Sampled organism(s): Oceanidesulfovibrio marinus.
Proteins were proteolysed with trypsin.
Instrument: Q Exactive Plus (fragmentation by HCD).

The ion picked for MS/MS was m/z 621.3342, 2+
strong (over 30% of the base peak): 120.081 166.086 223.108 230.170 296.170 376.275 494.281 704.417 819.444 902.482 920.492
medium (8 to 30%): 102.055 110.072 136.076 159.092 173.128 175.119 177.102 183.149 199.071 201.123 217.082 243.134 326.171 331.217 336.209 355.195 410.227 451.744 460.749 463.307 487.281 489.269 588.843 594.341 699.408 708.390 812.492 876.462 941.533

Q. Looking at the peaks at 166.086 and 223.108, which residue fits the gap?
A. That is a gap of 57.022, so it matches glycine (G) (residue mass 57.021).

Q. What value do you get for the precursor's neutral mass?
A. Evaluating 2 × (m/z − 1.00728) gives 1240.654 Da.

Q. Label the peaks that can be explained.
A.
| m/z | ion |
|---|---|
| 166.086 | y1 +F |
| 223.108 | y2 +G |
| 331.217 | b1 +(tmt)-T |
| 494.281 | b2 +Y |
| 704.417 | b4 +PL |
| 819.444 | b5 +D |
| 920.492 | b6 +T |
| 902.482 | b6-H2O |
| 173.128 | internal TV-CO |
| 199.071 | internal DT-H2O |
| 201.123 | internal TV |
| 217.082 | internal DT |
| 326.171 | internal PLD |
| 120.081 | imm F |
| 136.076 | imm Y |
| 230.170 | tag ion |

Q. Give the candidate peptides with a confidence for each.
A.
- (tmt)-TYPLDTVGF (prob. 0.99)

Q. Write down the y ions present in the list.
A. y1 and y2.

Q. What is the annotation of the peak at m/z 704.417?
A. m/z: 704.417 | Ion: b4 | Description: the first 4 residues (TYPL), charge 1+

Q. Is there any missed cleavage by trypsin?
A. Missed sites: 0.

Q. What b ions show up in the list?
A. b1, b2, b4, b5 and b6.